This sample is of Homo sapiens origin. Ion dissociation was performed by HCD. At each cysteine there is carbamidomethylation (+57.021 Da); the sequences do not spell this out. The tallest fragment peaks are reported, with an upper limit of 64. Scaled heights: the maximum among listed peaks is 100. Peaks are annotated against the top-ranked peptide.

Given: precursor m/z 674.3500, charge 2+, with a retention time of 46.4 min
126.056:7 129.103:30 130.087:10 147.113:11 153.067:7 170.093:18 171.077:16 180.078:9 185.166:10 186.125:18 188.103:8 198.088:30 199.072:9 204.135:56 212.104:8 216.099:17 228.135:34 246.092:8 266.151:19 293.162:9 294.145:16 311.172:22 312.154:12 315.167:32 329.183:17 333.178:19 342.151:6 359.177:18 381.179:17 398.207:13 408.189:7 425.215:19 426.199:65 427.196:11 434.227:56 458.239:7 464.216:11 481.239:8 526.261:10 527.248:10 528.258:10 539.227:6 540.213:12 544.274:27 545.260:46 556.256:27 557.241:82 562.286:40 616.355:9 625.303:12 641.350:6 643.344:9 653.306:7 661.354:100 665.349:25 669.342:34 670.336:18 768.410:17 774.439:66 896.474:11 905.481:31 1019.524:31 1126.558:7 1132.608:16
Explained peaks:
y6	661.354
b5-NH3	557.241
y7	774.439
b4-NH3	426.199
y2	204.135
y4	434.227
y5-NH3	545.260
y5	562.286
internal LN	228.135
b6-H2O	669.342
y3-H2O	315.167
y8	905.481
y9	1019.524
y1-H2O	129.103
b2-H2O	198.088
b5-H2O	556.256
y5-H2O	544.274
prec-H2O++	665.349
b3-H2O	311.172
b4-H2O	425.215
y3	333.178
internal LNM	359.177
y2-H2O	186.125
b2	216.099
b7-H2O	768.410
b3	329.183
y10	1132.608
b3-NH3	312.154
y1	147.113
b8-H2O	896.474
y1-NH3	130.087
y6-H2O	643.344
b2-NH3	199.072
a2	188.103
internal NM	246.092
b10-H2O	1126.558
Leading candidate: QSLNMLVQTEGK
Estimated confidence: 99%
Close rivals: nothing close
Chemical formula: C56H98N16O20S; Monoisotopic mass: 1346.6864 Da; Precursor error: -0.7 ppm; Intensity explained: 78%; Cleavages seen: 10 of 11; Organism: Homo sapiens; Residues whose order the peaks leave open: Q1-S2